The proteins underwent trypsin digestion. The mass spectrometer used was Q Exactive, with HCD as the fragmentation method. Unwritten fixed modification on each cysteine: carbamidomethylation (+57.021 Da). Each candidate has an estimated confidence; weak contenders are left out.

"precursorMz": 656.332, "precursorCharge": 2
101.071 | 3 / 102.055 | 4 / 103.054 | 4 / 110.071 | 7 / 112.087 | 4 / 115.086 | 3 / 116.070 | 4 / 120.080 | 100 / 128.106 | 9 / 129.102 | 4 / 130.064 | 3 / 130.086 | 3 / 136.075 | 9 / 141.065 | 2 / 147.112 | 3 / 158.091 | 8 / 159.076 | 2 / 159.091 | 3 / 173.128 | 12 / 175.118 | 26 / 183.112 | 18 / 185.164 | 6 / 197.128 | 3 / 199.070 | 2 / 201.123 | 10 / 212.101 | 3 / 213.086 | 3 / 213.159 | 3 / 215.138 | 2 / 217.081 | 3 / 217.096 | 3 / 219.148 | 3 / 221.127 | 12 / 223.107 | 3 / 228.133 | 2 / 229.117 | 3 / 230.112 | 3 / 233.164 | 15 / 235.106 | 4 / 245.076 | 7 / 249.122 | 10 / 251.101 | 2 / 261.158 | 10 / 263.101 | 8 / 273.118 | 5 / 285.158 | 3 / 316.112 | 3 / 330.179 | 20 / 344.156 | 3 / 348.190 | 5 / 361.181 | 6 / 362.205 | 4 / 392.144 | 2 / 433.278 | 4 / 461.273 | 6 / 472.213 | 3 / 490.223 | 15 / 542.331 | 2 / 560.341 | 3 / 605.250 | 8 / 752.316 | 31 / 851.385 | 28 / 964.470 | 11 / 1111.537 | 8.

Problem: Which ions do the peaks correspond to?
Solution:
175.12: y(1)
361.18: y(3)
490.22: y(4)
605.25: y(5)
752.32: y(6)
851.39: y(7)
964.47: y(8)
1111.54: y(9)
201.12: b(2)
348.19: b(3)
461.27: b(4)
560.34: b(5)
158.09: y(1)-17
273.12: y(2)-17
344.16: y(3)-17
472.21: y(4)-18
183.11: b(2)-18
330.18: b(3)-18
542.33: b(5)-18
173.13: a(2)
433.28: a(4)
185.16: internal LV-28
213.16: internal LV
217.08: internal DE-28
221.13: internal TF-28
233.16: internal FL-28
235.11: internal FD-28
245.08: internal DE
249.12: internal TF
261.16: internal FL
263.10: internal FD
316.11: internal DEA
362.21: internal TFL
392.14: internal FDE
102.06: imm. E
112.09: imm. R-17
120.08: imm. F

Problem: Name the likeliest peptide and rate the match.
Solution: VTFLVFDEADR
Assignment confidence: secure

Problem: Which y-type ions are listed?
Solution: y1, y3, y4, y5, y6, y7, y8 and y9.

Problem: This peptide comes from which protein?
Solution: RNA helicase (Bm2795, A0A0K0J7H2), residues 419 to 429.